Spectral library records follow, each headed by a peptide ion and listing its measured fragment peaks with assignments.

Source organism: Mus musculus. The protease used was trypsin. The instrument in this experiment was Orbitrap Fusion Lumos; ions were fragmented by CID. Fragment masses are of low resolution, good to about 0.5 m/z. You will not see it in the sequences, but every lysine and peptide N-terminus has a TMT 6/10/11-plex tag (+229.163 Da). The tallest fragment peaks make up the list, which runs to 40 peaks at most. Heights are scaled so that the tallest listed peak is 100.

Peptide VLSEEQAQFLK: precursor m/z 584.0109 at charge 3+
- 1114.32 2
- 986.50 3 b7
- 915.51 5 b6
- 796.44 1
- 787.45 3 b5
- 764.40 5 y4
- 688.01 39 b10++
- 679.16 3
- 659.32 2
- 658.32 2 b4
- 637.43 3 y3 iso1
- 636.39 18 y3
- 631.51 100 b9++
- 622.92 3
- 618.31 2
- 578.04 3
- 575.06 8
- 569.42 3
- 568.16 4
- 566.16 4
- 562.62 2
- 557.90 22 b8++
- 557.30 2
- 553.68 2
- 550.49 2
- 548.89 2
- 502.44 2
- 493.93 35 b7++
- 490.48 5 y2 iso1
- 489.39 34 y2
- 485.10 2
- 459.03 2
- 458.29 8 b6++
- 455.18 2
- 437.23 3
- 394.32 2 b5++
- 382.85 3 y4++
- 377.26 2 y1 iso1
- 376.33 28 y1
- 374.00 3
Chance of being right: 99%